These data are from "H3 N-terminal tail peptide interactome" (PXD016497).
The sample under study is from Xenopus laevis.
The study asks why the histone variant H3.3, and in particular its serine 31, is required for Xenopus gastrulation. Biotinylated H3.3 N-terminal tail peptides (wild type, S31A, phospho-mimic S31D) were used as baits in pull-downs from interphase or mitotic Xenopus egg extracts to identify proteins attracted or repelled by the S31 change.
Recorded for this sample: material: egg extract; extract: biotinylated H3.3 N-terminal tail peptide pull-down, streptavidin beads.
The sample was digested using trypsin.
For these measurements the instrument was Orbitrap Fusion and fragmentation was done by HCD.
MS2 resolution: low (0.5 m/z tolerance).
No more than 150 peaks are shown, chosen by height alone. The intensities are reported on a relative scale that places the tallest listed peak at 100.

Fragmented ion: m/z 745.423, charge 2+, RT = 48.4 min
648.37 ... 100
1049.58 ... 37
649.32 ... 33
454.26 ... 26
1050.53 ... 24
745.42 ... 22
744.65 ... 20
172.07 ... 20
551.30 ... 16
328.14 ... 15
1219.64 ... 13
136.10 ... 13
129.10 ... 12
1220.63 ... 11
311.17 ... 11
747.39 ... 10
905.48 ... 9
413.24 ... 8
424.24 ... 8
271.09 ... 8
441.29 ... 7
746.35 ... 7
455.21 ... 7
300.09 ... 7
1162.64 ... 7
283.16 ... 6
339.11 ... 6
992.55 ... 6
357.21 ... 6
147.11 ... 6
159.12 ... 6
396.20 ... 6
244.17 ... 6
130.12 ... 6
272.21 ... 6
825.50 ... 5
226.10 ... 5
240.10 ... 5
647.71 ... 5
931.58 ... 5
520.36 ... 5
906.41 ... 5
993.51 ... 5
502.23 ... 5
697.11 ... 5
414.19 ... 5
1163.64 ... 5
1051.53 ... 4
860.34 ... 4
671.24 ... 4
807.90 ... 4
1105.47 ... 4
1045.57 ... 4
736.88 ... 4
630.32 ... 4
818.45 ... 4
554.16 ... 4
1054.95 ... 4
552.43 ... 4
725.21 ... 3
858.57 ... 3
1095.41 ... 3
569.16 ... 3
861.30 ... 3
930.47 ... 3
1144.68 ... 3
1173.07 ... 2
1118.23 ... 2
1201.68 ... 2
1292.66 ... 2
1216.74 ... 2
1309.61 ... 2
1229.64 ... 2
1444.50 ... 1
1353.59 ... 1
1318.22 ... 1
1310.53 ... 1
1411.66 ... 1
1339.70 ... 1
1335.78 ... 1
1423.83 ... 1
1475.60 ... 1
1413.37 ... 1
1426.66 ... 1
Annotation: 648.37 y6, 1049.58 y11, 649.32 y6 M+1, 454.26 y4, 1050.53 y11 M+1, 172.07 b2, 551.30 y5, 328.14 b4, 1219.64 y13, 129.10 y1-18, 1220.63 y13 M+1, 311.17 b4-17, 905.48 y9, 413.24 a5, 424.24 b5-17, 271.09 b3, 441.29 b5, 455.21 y4 M+1, 300.09 a4, 1162.64 y12, 339.11 y3-18, 992.55 y10, 357.21 y3, 147.11 y1, 825.50 b10-17, 906.41 y9 M+1, 993.51 y10 M+1, 1163.64 y12 M+1, 630.32 y6-18, 818.45 y8, 552.43 y5 M+1, 1144.68 y12-18, 1201.68 y13-18
Peptide call: GNVGIGSSAVPPPPIK, 0.98
PTMs: none
Formula: C67H112N18O20
Matched intensity: 66%
Backbone bonds with an ion: 12 of 15
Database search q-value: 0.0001
Order taken from the database: G1-N2, A9-V10, P14-I15